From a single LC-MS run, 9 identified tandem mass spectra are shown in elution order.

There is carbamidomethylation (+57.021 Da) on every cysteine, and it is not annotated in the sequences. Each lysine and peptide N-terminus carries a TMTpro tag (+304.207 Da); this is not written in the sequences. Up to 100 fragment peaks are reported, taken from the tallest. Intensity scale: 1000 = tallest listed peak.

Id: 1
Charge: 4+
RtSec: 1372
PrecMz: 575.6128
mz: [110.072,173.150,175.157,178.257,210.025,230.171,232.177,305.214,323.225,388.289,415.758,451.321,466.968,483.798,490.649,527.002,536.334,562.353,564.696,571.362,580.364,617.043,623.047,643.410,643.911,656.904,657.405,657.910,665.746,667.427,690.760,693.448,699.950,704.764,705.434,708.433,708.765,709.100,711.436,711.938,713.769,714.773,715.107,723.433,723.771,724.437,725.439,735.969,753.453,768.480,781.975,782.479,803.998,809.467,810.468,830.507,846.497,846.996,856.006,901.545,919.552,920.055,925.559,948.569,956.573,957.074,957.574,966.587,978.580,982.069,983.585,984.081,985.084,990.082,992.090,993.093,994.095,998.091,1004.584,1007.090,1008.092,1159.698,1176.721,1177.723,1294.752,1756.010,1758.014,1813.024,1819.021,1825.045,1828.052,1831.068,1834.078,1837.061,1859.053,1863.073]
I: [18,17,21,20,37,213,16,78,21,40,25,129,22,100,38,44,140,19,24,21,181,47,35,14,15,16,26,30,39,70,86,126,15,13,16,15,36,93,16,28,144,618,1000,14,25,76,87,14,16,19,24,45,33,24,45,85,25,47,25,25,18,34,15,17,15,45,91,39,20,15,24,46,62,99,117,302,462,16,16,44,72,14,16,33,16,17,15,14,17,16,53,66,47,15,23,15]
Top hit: GKGDKAHIEK
ID confidence: firm
Monoisotopic mass: 2298.4166 Da; Bonds covered: 7 of 9
Peaks accounted for:
  451.321 y(1)
  580.364 y(2)
  693.448 y(3)
  830.507 y(4)
  415.758 y(4)(2+)
  901.545 y(5)
  667.427 y(6)(2+)
  753.453 y(8)(2+)
  966.587 b(4)
  483.798 b(4)(2+)
  699.950 b(5)(2+)
  466.968 b(5)(3+)
  490.649 b(6)(3+)
  803.998 b(7)(2+)
  536.334 b(7)(3+)
  617.043 b(9)(3+)
  562.353 y(2)-H2O
  110.072 imm(H)
  305.214 whole tag

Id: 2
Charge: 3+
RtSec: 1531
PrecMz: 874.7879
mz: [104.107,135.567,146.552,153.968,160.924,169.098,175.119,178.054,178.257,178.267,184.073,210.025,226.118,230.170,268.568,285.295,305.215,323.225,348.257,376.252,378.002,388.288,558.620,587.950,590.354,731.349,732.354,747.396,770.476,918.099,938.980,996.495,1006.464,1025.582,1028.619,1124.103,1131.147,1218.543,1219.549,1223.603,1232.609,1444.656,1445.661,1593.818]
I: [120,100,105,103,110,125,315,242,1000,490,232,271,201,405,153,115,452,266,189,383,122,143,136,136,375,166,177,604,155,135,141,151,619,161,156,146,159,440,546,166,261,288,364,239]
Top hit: AQQDKPQPDSTSPEQMAR
ID confidence: good
Monoisotopic mass: 2621.3365 Da; Bonds covered: 7 of 17
Peaks accounted for:
  175.119 y(1)
  731.349 y(6)
  1006.464 y(9)
  1218.543 y(11)
  376.252 b(1)
  747.396 b(4)
  590.354 b(5)(2+)
  348.257 a(1)
  305.215 whole tag
  1219.549 y(11) M+1

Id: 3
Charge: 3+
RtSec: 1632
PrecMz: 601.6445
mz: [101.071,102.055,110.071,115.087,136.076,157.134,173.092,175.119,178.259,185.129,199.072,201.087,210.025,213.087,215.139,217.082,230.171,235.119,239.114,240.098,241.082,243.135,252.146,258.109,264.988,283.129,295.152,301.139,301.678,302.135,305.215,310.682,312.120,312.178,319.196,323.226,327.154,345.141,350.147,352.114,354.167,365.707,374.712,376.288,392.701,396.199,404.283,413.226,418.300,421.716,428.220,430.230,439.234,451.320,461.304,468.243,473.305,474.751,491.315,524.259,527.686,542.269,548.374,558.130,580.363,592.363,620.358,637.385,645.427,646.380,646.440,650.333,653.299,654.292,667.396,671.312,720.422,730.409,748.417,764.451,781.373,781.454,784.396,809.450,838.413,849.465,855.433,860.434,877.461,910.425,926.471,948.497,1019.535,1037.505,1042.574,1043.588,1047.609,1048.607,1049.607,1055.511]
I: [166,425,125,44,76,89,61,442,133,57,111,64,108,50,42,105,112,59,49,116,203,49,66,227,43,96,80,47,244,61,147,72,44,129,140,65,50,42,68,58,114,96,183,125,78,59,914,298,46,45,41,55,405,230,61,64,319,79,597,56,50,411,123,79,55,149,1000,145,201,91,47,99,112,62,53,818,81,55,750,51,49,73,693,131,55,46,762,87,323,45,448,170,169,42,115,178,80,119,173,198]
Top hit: VSEQEAALEETHR
ID confidence: firm
Monoisotopic mass: 1801.9131 Da; Bonds covered: 12 of 12
Peaks accounted for:
  175.119 y(1)
  312.178 y(2)
  413.226 y(3)
  542.269 y(4)
  671.312 y(5)
  784.396 y(6)
  392.701 y(6)(2+)
  855.433 y(7)
  428.220 y(7)(2+)
  926.471 y(8)
  1055.511 y(9)
  404.283 b(1)
  491.315 b(2)
  620.358 b(3)
  748.417 b(4)
  877.461 b(5)
  948.497 b(6)
  1019.535 b(7)
  295.152 y(2)-NH3
  396.199 y(3)-NH3
  524.259 y(4)-H2O
  653.299 y(5)-H2O
  327.154 y(5)-H2O(2+)
  838.413 y(7)-NH3
  1037.505 y(9)-H2O
  473.305 b(2)-H2O
  730.409 b(4)-H2O
  860.434 b(5)-NH3
  376.288 a(1)
  592.363 a(3)
  720.422 a(4)
  849.465 a(5)
  157.134 internal-AL-CO
  173.092 internal-EA-CO
  185.129 internal-AL
  199.072 internal-SE-H2O
  201.087 internal-EA
  215.139 internal-LE-CO
  217.082 internal-SE
  239.114 internal-TH
  240.098 internal-EQ-H2O
  243.135 internal-LE
  258.109 internal-EQ
  345.141 internal-SEQ
  101.071 imm(Q)
  102.055 imm(E)
  110.071 imm(H)
  305.215 whole tag

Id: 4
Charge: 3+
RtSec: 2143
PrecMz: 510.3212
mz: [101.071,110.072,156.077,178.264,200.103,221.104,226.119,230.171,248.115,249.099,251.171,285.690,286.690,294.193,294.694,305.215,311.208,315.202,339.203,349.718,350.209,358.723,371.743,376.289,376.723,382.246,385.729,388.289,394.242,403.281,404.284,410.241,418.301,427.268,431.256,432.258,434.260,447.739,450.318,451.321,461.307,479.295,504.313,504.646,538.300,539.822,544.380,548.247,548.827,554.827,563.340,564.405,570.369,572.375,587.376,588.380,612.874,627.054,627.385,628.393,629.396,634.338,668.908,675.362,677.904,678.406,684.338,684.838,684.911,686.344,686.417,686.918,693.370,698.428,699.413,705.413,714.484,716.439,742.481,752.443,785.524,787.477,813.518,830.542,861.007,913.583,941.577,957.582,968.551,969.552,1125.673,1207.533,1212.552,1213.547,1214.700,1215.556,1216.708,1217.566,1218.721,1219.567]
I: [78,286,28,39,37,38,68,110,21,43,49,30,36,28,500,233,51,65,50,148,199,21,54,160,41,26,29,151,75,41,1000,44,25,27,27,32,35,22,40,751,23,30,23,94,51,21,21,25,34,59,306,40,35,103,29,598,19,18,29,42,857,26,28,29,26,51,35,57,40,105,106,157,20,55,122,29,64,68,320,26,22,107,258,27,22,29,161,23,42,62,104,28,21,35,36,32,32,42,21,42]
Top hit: VPAGLAQHK
ID confidence: firm
Monoisotopic mass: 1527.9382 Da; Bonds covered: 7 of 8
Peaks accounted for:
  451.321 y(1)
  588.380 y(2)
  294.694 y(2)(2+)
  716.439 y(3)
  358.723 y(3)(2+)
  787.477 y(4)
  394.242 y(4)(2+)
  957.582 y(6)
  479.295 y(6)(2+)
  1125.673 y(8)
  563.340 y(8)(2+)
  404.284 b(1)
  572.375 b(3)
  629.396 b(4)
  742.481 b(5)
  813.518 b(6)
  941.577 b(7)
  539.822 b(8)(2+)
  570.369 y(2)-H2O
  698.428 y(3)-H2O
  699.413 y(3)-NH3
  350.209 y(3)-NH3(2+)
  385.729 y(4)-NH3(2+)
  554.827 y(8)-NH3(2+)
  376.289 a(1)
  544.380 a(3)
  714.484 a(5)
  785.524 a(6)
  913.583 a(7)
  504.313 parent-H2O(3+)
  504.646 parent-NH3(3+)
  200.103 internal-AQ
  226.119 internal-PAG
  339.203 internal-PAGL
  410.241 internal-PAGLA
  538.300 internal-PAGLAQ
  101.071 imm(Q)
  110.072 imm(H)
  305.215 whole tag

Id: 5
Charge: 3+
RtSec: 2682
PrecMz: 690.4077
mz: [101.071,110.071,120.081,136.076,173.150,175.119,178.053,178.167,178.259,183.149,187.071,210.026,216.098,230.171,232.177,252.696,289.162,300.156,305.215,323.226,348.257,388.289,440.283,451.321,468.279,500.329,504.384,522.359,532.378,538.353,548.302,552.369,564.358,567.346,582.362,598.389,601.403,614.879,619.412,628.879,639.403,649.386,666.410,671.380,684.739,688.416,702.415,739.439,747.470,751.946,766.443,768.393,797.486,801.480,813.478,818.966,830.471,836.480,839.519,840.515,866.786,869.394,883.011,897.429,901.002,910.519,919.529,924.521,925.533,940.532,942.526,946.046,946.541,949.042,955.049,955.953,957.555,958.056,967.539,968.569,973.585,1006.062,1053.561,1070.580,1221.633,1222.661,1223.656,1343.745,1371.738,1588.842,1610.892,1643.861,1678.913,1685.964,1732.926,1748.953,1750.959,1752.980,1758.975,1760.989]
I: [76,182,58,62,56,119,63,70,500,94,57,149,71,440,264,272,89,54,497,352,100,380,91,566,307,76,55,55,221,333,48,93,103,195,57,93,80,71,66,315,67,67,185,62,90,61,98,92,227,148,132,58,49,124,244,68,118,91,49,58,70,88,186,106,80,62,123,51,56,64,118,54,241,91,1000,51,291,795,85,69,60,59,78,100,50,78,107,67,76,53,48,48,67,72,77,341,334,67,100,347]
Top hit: YVKQEFQSK
ID confidence: good
Monoisotopic mass: 2068.2139 Da; Bonds covered: 8 of 8
Peaks accounted for:
  451.321 y(1)
  538.353 y(2)
  666.410 y(3)
  813.478 y(4)
  942.526 y(5)
  1070.580 y(6)
  751.946 y(7)(2+)
  801.480 y(8)(2+)
  468.279 b(1)
  567.346 b(2)
  500.329 b(3)(2+)
  564.358 b(4)(2+)
  628.879 b(5)(2+)
  702.415 b(6)(2+)
  766.443 b(7)(2+)
  649.386 y(3)-NH3
  924.521 y(5)-H2O
  1053.561 y(6)-NH3
  440.283 a(1)
  684.739 parent-NH3(3+)
  101.071 imm(Q)
  120.081 imm(F)
  136.076 imm(Y)
  305.215 whole tag

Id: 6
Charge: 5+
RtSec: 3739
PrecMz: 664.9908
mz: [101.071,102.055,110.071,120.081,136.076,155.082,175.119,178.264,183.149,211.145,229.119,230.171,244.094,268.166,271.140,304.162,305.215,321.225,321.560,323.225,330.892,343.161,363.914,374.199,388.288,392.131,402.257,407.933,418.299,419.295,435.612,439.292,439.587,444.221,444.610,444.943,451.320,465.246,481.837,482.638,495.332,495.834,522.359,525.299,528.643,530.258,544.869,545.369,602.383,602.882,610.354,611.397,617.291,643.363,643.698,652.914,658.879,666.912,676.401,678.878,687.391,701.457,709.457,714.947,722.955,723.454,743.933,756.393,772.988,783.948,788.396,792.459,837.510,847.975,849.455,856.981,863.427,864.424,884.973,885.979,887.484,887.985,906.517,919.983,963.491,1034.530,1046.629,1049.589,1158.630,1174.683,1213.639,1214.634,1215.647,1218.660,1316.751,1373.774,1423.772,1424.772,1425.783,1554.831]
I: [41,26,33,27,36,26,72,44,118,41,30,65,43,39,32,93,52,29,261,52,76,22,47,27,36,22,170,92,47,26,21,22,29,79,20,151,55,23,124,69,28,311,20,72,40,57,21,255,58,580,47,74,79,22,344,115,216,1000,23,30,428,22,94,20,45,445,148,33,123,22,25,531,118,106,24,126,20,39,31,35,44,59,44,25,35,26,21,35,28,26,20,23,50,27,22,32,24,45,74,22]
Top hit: KM[+15.9949]GLVDQLVEPLGPGIKSPEER
ID confidence: firm
Monoisotopic mass: 3319.8995 Da; Bonds covered: 12 of 21
Peaks accounted for:
  175.119 y(1)
  304.162 y(2)
  530.258 y(4)
  617.291 y(5)
  1049.589 y(6)
  525.299 y(6)(2+)
  610.354 y(8)(2+)
  1316.751 y(9)
  658.879 y(9)(2+)
  439.587 y(9)(3+)
  1373.774 y(10)
  687.391 y(10)(2+)
  743.933 y(11)(2+)
  792.459 y(12)(2+)
  528.643 y(12)(3+)
  856.981 y(13)(2+)
  906.517 y(14)(2+)
  678.878 y(10)-NH3(2+)
  783.948 y(12)-NH3(2+)
  847.975 y(13)-H2O(2+)
  268.166 internal-PLG
  343.161 internal-VDQ
  101.071 imm(Q)
  102.055 imm(E)
  305.215 whole tag

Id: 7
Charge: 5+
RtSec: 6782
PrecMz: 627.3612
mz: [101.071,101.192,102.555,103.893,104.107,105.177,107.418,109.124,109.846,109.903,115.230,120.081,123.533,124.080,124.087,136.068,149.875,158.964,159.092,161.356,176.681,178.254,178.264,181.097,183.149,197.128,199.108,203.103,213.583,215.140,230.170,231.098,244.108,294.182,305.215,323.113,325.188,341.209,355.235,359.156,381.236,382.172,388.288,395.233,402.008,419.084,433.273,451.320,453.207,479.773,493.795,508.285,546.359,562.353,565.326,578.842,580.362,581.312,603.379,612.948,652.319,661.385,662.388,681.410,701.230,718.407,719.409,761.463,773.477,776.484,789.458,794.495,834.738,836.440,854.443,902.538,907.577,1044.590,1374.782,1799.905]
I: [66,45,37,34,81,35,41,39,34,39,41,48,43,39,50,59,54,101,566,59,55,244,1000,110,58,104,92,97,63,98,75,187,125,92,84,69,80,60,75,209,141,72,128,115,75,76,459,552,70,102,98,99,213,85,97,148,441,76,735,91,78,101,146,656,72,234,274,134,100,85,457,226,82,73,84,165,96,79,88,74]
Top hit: QIGWLTEQLPSGGTAPTLALLTEK
ID confidence: good
Monoisotopic mass: 3131.7727 Da; Bonds covered: 10 of 23
Peaks accounted for:
  451.320 y(1)
  580.362 y(2)
  681.410 y(3)
  341.209 y(3)(2+)
  794.495 y(4)
  907.577 y(5)
  433.273 b(1)
  546.359 b(2)
  603.379 b(3)
  789.458 b(4)
  902.538 b(5)
  562.353 y(2)-H2O
  776.484 y(4)-H2O
  761.463 a(4)
  181.097 internal-PT-H2O
  197.128 internal-LT-H2O
  199.108 internal-PT
  203.103 internal-TE-CO
  215.140 internal-LT
  231.098 internal-TE
  244.108 internal-GW
  359.156 internal-TEQ
  101.071 imm(Q)
  159.092 imm(W)
  305.215 whole tag

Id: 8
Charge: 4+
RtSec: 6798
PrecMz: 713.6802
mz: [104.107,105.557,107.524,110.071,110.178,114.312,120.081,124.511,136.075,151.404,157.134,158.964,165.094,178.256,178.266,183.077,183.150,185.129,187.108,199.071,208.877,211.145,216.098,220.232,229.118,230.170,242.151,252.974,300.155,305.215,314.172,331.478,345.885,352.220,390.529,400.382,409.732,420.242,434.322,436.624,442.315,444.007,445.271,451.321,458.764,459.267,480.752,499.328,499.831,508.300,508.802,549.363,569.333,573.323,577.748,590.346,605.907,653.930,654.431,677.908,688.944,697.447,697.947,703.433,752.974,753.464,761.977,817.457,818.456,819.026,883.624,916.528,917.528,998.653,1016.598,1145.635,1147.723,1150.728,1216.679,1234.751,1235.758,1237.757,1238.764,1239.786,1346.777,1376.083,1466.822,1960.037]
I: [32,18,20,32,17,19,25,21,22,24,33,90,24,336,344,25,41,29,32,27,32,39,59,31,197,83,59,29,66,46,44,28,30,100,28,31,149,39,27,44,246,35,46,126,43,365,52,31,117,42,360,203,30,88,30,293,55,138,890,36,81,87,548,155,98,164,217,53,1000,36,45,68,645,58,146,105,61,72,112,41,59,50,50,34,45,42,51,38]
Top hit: DGLLDVVEALQSPLVDKK
ID confidence: firm
Monoisotopic mass: 2850.6888 Da; Bonds covered: 16 of 17
Peaks accounted for:
  451.321 y(1)
  883.624 y(2)
  442.315 y(2)(2+)
  998.653 y(3)
  499.831 y(3)(2+)
  549.363 y(4)(2+)
  605.907 y(5)(2+)
  654.431 y(6)(2+)
  436.624 y(6)(3+)
  697.947 y(7)(2+)
  761.977 y(8)(2+)
  420.242 b(1)
  590.346 b(3)
  703.433 b(4)
  818.456 b(5)
  917.528 b(6)
  1016.598 b(7)
  1145.635 b(8)
  1216.679 b(9)
  688.944 y(7)-H2O(2+)
  752.974 y(8)-H2O(2+)
  753.464 y(8)-NH3(2+)
  157.134 internal-AL-CO
  183.150 internal-PL-CO
  185.129 internal-AL
  211.145 internal-PL
  216.098 internal-QS
  229.118 internal-LD
  242.151 internal-LQ
  300.155 internal-VEA
  314.172 internal-DVV
  305.215 whole tag

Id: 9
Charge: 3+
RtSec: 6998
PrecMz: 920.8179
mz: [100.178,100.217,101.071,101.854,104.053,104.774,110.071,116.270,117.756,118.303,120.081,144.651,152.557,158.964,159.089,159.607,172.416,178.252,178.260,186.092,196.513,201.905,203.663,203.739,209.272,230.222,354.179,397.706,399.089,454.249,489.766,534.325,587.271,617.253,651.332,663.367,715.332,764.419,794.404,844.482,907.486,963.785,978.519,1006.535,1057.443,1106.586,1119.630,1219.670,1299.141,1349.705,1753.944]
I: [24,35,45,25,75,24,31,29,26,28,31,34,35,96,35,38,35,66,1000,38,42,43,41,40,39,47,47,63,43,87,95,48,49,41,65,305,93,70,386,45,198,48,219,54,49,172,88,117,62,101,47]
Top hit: TQEMLAQLQETLELIQHM[+15.9949]QR
ID confidence: good
Monoisotopic mass: 2759.4271 Da; Bonds covered: 9 of 19
Peaks accounted for:
  587.271 y(4)
  715.332 y(5)
  534.325 b(2)
  663.367 b(3)
  794.404 b(4)
  907.486 b(5)
  978.519 b(6)
  1106.586 b(7)
  1219.670 b(8)
  651.332 y(5)-CH4SO
  764.419 y(6)-CH4SO
  1119.630 y(9)-CH4SO
  101.071 imm(Q)
  104.053 imm(M)
  110.071 imm(H)

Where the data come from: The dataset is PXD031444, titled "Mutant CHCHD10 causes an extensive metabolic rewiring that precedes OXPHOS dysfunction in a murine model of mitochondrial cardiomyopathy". Biological source: Mus musculus. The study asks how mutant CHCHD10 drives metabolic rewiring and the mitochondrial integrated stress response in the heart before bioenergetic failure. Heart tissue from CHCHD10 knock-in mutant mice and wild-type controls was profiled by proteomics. Experimental condition: material: heart. For digestion, trypsin was used. For these measurements the instrument was Orbitrap Fusion Lumos and fragmentation was done by HCD.